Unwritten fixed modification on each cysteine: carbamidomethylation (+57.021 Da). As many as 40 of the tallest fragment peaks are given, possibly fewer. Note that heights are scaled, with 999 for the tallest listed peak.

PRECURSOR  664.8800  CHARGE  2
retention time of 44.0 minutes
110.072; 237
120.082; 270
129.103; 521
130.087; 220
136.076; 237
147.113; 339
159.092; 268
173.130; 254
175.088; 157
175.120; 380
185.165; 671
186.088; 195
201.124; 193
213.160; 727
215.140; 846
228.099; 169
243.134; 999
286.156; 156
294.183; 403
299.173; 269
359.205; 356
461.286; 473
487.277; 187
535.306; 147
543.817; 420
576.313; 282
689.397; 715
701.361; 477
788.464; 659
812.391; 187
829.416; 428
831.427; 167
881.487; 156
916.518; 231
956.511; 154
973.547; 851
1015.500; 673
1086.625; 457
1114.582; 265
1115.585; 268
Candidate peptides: {"LELGQVLDTGKR": "99%"}
Calculated monoisotopic mass: 1327.7460 Da; Error: -0.4 ppm; Cleavages seen: 8 of 11; From protein: Protein canopy homolog 4 (CNPY4, Q8N129); Location: 62-73; Organism: Homo sapiens; Measured neutral mass: 1327.745 Da
Ion assignments: 175.120 y1, 461.286 y4, 576.313 y5, 689.397 y6, 788.464 y7, 916.518 y8, 973.547 y9, 487.277 y9++, 1086.625 y10, 543.817 y10++, 243.134 b2, 956.511 y9-NH3, 535.306 y10-NH3++, 215.140 a2, 185.165 internal VL-CO, 186.088 internal GQ, 213.160 internal VL, 299.173 internal LGQ

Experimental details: The sample was taken from Homo sapiens. Precursors were fragmented using HCD.